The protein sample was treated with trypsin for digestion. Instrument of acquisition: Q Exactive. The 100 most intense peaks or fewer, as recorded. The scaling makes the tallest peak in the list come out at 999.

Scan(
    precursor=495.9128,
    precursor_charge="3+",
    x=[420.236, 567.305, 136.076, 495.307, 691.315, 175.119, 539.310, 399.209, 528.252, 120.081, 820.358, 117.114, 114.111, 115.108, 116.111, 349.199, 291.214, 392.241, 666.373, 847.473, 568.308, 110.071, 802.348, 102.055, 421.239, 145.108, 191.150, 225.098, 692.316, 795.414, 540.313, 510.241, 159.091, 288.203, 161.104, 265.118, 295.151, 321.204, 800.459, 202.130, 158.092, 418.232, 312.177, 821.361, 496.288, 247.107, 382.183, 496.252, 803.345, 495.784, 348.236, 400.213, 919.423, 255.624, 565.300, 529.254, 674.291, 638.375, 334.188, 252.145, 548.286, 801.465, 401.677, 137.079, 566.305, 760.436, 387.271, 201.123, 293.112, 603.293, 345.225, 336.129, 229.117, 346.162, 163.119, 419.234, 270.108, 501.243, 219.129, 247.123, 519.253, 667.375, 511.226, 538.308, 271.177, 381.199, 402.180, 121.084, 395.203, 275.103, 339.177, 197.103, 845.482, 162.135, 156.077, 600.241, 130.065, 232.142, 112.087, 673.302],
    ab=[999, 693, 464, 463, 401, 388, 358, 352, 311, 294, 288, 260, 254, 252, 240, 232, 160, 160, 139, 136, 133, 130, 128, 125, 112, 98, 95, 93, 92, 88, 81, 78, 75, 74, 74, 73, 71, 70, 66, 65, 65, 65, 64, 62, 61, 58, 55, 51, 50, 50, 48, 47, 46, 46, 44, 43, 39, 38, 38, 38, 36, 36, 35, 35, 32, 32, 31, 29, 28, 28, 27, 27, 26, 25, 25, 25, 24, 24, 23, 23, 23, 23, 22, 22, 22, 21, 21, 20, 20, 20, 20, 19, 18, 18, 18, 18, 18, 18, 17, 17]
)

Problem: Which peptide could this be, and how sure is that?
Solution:
1. [iTRAQ4plex]-GFAFVEYESHR | firm, 99%

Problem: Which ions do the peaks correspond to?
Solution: 175.119: y1 +R | 312.177: y2 +H | 399.209: y3 +S | 528.252: y4 +E | 691.315: y5 +Y | 346.162: y5^2+ | 820.358: y6 +E | 919.423: y7 +V | 202.130: b1 +[iTRAQ4plex]-G | 349.199: b2 +F | 420.236: b3 +A | 567.305: b4 +F | 666.373: b5 +V | 795.414: b6 +E | 158.092: y1-NH3 | 295.151: y2-NH3 | 381.199: y3-H2O | 382.183: y3-NH3 | 510.241: y4-H2O | 511.226: y4-NH3 | 255.624: y4-H2O^2+ | 673.302: y5-H2O | 674.291: y5-NH3 | 802.348: y6-H2O | 401.677: y6-H2O^2+ | 321.204: a2 | 392.241: a3 | 539.310: a4 | 638.375: a5 | 197.103: internal SH-CO | 201.123: internal VE-CO | 225.098: internal SH | 229.117: internal VE | 265.118: internal EY-CO | 275.103: internal EY-H2O | 293.112: internal EY | 102.055: imm. E | 110.071: imm. H | 112.087: imm. R-NH3 | 120.081: imm. F | 136.076: imm. Y | 145.108: cleaved tag | 114.111: reporter ion | 115.108: reporter ion | 116.111: reporter ion | 117.114: reporter ion | 121.084: imm. F isotope | 137.079: imm. Y isotope | 400.213: y3 isotope | 402.180: y6-H2O^2+ isotope | 421.239: b3 isotope | 529.254: y4 isotope | 540.313: a4 isotope | 568.308: b4 isotope | 667.375: b5 isotope | 692.316: y5 isotope | 803.345: y6-H2O isotope | 821.361: y6 isotope